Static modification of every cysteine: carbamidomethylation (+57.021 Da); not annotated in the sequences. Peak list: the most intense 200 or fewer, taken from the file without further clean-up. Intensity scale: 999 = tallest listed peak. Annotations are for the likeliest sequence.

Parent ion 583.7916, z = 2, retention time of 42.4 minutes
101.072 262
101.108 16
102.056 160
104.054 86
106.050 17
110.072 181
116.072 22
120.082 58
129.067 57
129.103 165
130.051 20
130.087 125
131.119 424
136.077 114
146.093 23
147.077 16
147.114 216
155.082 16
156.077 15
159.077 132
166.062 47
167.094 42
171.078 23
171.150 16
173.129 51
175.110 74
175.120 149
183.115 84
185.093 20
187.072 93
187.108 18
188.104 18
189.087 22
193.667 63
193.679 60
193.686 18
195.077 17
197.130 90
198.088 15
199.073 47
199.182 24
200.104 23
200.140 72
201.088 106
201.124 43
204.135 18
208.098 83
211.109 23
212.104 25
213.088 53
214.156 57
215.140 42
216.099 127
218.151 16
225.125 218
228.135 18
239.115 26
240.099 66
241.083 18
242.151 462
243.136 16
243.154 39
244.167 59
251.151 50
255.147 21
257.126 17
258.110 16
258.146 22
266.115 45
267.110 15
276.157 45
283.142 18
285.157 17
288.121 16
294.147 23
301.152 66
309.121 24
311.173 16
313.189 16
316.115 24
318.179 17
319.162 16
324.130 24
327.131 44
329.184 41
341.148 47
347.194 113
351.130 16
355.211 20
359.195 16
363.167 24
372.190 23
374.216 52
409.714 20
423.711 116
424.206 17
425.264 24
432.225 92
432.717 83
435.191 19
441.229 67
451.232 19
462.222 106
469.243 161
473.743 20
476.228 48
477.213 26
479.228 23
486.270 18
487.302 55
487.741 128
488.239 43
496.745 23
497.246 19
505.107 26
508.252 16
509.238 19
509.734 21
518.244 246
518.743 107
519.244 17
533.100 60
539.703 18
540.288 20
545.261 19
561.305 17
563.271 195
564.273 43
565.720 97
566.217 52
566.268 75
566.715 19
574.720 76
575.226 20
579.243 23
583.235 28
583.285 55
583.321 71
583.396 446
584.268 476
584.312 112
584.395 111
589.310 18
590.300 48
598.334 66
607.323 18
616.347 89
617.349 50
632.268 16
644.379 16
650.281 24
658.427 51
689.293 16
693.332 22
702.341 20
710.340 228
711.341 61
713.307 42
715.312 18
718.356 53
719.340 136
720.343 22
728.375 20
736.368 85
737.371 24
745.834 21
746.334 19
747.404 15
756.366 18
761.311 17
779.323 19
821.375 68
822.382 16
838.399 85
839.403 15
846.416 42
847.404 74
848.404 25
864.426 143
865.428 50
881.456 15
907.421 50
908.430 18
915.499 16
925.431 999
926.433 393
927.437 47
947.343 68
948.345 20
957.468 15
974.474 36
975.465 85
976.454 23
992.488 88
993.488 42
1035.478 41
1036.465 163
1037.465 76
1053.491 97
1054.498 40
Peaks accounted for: y1 = 147.114, y2 = 276.157, y3 = 347.194, y4 = 462.222, y5 = 563.271, y6 = 710.340, y7 = 838.399, y8 = 925.431, y9 = 1053.491, b2 = 242.151, b3 = 329.184, y1-H2O = 129.103, y1-NH3 = 130.087, y2-H2O = 258.146, y5-H2O = 545.261, y7-NH3 = 821.375, y8-H2O = 907.421, y9-H2O = 1035.478, y9-NH3 = 1036.465, y9-H2O++ = 518.244, b2-NH3 = 225.125, b3-H2O = 311.173, a2 = 214.156, internal TDA = 288.121, internal DAQ(deam) = 316.115, internal SQF = 363.167, internal FTDA = 435.191, Q immonium = 101.072, K immonium = 101.108, F immonium = 120.082, b2 isotope = 243.154, y9-H2O++ isotope = 518.743, y9-H2O++ 2nd isotope = 519.244, y5 isotope = 564.273, y6 isotope = 711.341, y7-NH3 isotope = 822.382, y7 isotope = 839.403, y8-H2O isotope = 908.430, y8 isotope = 926.433, y8 2nd isotope = 927.437, y9-NH3 isotope = 1037.465, y9 isotope = 1054.498
Ranking:
#1 IQSQFTDAQ(deam)K (confidence 0.99)
Chemical formula: C50H79N13O19
Theoretical neutral mass: 1165.5615 Da
Explained intensity: 38%
Species: Homo sapiens
Precursor neutral mass: 1165.569 Da

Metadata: Species of origin: Homo sapiens. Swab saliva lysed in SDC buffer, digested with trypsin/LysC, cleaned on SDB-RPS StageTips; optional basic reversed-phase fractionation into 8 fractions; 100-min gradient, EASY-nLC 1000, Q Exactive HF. Recorded for this sample: material: saliva; clinical group: healthy. The digesting enzyme was trypsin. Method used for fragmentation: HCD.